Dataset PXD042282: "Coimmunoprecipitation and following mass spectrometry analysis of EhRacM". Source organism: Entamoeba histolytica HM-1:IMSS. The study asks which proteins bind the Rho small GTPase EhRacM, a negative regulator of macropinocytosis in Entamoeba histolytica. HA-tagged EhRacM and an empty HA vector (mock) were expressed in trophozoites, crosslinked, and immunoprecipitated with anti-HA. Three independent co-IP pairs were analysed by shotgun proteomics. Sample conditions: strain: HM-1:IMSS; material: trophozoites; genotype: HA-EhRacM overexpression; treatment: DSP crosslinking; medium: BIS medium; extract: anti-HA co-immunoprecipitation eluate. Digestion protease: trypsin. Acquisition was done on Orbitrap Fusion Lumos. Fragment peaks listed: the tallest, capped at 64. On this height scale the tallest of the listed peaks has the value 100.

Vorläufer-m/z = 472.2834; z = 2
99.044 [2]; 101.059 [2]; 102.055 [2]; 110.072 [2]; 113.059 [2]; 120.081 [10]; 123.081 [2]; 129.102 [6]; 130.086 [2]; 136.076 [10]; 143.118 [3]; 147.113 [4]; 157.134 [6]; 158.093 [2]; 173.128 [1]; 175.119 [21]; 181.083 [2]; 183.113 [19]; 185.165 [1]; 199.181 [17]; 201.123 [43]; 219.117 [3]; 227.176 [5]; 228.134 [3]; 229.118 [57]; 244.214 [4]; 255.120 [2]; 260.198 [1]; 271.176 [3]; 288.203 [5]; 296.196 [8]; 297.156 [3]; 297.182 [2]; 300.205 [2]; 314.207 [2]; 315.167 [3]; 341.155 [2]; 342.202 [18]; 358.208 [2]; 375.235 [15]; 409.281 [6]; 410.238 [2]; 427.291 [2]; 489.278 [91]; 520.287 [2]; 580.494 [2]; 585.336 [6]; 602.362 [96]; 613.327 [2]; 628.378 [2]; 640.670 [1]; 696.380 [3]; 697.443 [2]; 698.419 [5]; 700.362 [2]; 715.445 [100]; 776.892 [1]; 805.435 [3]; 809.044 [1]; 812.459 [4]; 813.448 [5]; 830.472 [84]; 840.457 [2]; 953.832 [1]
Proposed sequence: LDLLNSLR, secure, 99%
Modifications: none
Elemental formula: C41H74N12O13
Calculated monoisotopic mass: 942.5498 Da
Precursor error: +2.6 ppm
Matched intensity: 82%
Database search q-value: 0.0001
From protein: VWFA domain-containing protein (EHI_001100, C4M1J0)
Position in protein: 206-213
Order taken from the database: none
Peak identities: 715.45 [y_6]; 602.36 [y_5]; 489.28 [y_4]; 830.47 [y_7]; 229.12 [b_2]; 201.12 [a_2]; 175.12 [y_1]; 342.20 [b_3]; 199.18 [LL-CO internal]; 375.24 [y_3]; 585.34 [y_5-NH3]; 227.18 [LL internal]; 813.45 [y_7-NH3]; 698.42 [y_6-NH3]; 288.20 [y_2]; 812.46 [y_7-H2O]; 271.18 [y_2-NH3]; 315.17 [LNS internal]; 228.13 [LN internal]; 297.16 [LNS-H2O internal]; 314.21 [a_3]; 358.21 [y_3-NH3]; 158.09 [y_1-NH3]